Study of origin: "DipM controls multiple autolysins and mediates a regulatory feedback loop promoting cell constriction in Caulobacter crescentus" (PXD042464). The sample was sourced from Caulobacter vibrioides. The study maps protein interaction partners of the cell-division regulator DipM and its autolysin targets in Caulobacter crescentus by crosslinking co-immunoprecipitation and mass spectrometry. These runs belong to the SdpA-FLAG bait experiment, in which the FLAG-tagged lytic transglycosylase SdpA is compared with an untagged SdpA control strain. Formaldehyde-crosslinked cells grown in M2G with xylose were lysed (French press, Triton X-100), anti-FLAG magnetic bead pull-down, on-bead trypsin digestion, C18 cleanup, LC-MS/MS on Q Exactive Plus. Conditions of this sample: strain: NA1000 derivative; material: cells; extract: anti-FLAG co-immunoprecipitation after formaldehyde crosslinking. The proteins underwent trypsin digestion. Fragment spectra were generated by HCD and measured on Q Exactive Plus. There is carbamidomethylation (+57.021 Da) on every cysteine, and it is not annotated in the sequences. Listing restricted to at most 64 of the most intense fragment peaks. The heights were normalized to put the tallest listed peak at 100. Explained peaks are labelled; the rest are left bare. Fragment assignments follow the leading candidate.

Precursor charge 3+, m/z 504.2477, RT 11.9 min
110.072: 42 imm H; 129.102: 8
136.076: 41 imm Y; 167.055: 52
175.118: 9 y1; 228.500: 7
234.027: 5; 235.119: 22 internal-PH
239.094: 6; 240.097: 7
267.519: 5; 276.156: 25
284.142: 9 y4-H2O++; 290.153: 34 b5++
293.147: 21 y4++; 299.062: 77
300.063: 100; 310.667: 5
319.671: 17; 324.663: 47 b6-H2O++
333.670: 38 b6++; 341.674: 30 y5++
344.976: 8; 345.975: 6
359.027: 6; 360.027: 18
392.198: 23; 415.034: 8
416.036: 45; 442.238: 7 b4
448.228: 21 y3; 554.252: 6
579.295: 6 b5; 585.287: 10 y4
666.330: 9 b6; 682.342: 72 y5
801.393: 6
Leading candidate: GRVEHSYPHSWR
Conf.: 0.99
Next best: none
Mass error: -0.8 ppm | Bond coverage: 7 of 11 | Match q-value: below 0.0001 | Protein: Isoleucine--tRNA ligase (ileS, Q9AAA5) | Protein positions: 431-442 | Protein's organism: Caulobacter vibrioides | Measured neutral mass: 1509.721 Da | Order not fixed by the main ion series: G1-E4, S10-W11